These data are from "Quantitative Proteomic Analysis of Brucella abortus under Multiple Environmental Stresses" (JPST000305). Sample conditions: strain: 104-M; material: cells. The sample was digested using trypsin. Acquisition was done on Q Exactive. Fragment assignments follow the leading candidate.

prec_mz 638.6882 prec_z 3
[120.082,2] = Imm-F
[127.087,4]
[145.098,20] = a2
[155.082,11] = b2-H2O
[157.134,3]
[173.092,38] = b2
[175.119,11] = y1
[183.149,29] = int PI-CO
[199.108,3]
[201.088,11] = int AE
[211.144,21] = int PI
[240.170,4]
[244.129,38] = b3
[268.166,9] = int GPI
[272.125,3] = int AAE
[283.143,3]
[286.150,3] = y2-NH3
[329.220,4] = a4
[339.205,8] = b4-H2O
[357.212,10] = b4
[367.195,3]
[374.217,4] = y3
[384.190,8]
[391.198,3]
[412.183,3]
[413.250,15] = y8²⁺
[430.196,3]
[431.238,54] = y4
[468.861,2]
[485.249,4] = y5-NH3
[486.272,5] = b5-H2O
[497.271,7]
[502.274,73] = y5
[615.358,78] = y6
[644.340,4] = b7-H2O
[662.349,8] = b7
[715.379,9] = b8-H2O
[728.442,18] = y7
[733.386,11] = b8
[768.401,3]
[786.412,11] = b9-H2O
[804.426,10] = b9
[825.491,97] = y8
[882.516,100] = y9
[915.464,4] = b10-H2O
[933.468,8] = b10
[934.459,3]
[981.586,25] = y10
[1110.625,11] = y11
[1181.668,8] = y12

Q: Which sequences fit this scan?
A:
1. TAALFSAAAEVGPIIAGAQR (0.99)